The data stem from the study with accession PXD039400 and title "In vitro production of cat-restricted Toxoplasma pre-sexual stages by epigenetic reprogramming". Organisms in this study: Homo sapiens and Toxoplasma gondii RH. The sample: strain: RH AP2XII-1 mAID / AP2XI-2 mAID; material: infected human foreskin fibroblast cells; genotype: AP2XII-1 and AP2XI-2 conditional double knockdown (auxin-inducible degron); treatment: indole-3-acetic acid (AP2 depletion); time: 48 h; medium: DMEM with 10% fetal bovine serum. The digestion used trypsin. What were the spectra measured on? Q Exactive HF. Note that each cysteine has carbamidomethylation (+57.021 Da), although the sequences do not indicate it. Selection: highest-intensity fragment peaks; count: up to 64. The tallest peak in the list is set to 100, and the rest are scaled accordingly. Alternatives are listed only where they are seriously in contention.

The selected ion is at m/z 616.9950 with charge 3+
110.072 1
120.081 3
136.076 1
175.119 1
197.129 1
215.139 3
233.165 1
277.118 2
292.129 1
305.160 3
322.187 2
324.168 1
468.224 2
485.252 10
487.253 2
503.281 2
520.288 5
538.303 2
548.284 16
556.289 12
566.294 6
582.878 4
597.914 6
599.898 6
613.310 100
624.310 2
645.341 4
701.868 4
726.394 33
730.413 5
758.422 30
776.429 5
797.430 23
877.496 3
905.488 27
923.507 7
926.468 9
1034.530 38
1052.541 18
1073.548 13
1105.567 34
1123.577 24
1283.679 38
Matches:
  ELSVHPLFEALGAYFR 99%
Chemical formula: C88H129N21O23 | Backbone bonds with an ion: 10 of 15 | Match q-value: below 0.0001 | Order not shown by the fragments: E1-H5, P6-L7
Interpreted peaks:
110.072 1 immonium H
120.081 3 immonium F
136.076 1 immonium Y
175.119 1 y1
197.129 1 ?
215.139 3 a2
233.165 1 ?
277.118 2 int(FE)
292.129 1 int(GAY)
305.160 3 y2-NH3
322.187 2 y2
324.168 1 int(SVH)
468.224 2 y3-NH3
485.252 10 y3
487.253 2 int(PLFE)
503.281 2 ?
520.288 5 ?
538.303 2 a5
548.284 16 b5-H2O
556.289 12 y4
566.294 6 b5
582.878 4 ?
597.914 6 ?
599.898 6 ?
613.310 100 y5
624.310 2 ?
645.341 4 b6-H2O
701.868 4 y12-H2O²⁺
726.394 33 y6
730.413 5 ?
758.422 30 b7-H2O
776.429 5 b7
797.430 23 y7
877.496 3 ?
905.488 27 b8-H2O
923.507 7 b8
926.468 9 y8
1034.530 38 b9-H2O
1052.541 18 b9
1073.548 13 y9
1105.567 34 b10-H2O
1123.577 24 b10
1283.679 38 y11